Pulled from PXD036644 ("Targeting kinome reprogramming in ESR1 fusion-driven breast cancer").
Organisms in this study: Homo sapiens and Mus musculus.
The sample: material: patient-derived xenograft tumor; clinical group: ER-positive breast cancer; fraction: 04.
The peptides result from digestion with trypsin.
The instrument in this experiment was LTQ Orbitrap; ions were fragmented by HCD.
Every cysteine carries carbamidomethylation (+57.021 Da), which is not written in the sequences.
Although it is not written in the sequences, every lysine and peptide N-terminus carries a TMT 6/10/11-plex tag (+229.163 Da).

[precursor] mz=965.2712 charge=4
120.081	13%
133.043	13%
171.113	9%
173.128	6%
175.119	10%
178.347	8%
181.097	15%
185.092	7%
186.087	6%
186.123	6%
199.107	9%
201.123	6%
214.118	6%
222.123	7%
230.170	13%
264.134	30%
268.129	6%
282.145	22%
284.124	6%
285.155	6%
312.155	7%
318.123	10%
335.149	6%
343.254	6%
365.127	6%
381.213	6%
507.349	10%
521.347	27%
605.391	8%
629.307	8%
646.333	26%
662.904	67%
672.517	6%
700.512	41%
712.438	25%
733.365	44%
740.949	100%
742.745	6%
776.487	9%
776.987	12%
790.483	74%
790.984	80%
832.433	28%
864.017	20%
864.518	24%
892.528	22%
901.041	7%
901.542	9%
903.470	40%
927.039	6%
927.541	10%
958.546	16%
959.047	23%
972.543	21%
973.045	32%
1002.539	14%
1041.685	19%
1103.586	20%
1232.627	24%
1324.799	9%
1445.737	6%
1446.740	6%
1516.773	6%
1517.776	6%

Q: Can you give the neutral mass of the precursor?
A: 3857.056 Da, from (m/z − 1.00728) × 4.

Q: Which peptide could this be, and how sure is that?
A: LKPPFPADVGVFGCPTTVANVETVAVSPTICR
Confidence: 99%

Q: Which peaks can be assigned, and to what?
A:
120.08	immonium F
133.04	immonium C(cam)
171.11	int(VA)
173.13	int(TV-28)
175.12	y1
181.10	int(PT-18)
185.09	int(SP)
186.09	int(AN)
186.12	int(NV-28)
199.11	int(PT)
201.12	int(TV)
214.12	int(NV)
230.17	tag ion
284.12	int(PAD)
285.16	int(VAN)
318.12	y2-17
335.15	y2
343.25	b1
365.13	int(FGC)
521.35	b5(2+)
605.39	b7(2+)
629.31	y5-17
646.33	y5
662.90	b8(2+)
672.52	a2
700.51	b2
712.44	b9(2+)
733.37	y6
740.95	b10(2+)
790.48	b11(2+)
790.98	b11(2+)+i
832.43	y7
864.02	b12(2+)
864.52	b12(2+)+i
892.53	b13(2+)
903.47	y8
972.54	b14(2+)
973.05	b14(2+)+i
1002.54	y9
1041.69	b5
1103.59	y10
1232.63	y11
1324.80	b8
1445.74	y13
1446.74	y13+i
1516.77	y14
1517.78	y14+i

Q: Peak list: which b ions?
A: b1, b2, b5, b7, b8, b9, b10, b11, b12, b13 and b14.

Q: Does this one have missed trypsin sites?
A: No site was missed.

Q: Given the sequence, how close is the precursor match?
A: The computed m/z is 965.2729; the error is therefore -1.8 ppm.

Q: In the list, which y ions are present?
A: y1, y2, y5, y6, y7, y8, y9, y10, y11, y13 and y14.